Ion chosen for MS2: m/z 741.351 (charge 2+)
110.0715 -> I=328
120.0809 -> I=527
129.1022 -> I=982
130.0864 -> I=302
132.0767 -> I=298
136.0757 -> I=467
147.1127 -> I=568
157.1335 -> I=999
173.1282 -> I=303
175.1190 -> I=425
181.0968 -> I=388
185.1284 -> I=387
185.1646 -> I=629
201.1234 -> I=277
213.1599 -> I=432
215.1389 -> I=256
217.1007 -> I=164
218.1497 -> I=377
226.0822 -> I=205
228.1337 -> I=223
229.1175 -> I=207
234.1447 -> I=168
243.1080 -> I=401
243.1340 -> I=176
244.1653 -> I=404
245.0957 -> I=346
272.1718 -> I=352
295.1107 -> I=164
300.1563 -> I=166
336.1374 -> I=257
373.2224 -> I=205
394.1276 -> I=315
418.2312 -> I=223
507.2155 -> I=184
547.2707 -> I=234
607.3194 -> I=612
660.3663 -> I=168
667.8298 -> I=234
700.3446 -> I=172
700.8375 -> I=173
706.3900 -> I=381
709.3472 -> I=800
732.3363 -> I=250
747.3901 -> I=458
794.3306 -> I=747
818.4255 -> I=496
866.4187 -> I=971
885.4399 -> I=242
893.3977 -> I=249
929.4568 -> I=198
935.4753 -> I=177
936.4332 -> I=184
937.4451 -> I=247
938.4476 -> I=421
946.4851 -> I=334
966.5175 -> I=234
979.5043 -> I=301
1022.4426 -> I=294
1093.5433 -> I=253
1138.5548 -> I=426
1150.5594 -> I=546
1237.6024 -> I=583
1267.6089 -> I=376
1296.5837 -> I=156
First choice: M(+15.99)PSGNIC(+57.02)VSFTPR, probability 99%
Theoretical neutral mass: 1480.6803 Da
Cleavages seen: 11 of 12
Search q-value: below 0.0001
Neutral mass: 1480.687 Da
Annotation:
- 175.12: y1
- 272.17: y2
- 373.22: y3
- 607.32: y5
- 706.39: y6
- 866.42: y7
- 979.50: y8
- 1093.54: y9
- 1150.56: y10
- 1237.60: y11
- 667.83: y12 2+
- 245.10: b2
- 181.10: b2-CH4SO
- 217.10: a2
- 709.35: prec-CH4SO 2+
- 732.34: prec-H2O 2+
- 120.08: imm. F

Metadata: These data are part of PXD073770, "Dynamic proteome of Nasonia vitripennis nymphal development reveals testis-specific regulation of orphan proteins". Sample organism: Nasonia vitripennis. Proteins were subjected to digestion with trypsin. Acquisition instrument: Q Exactive HF.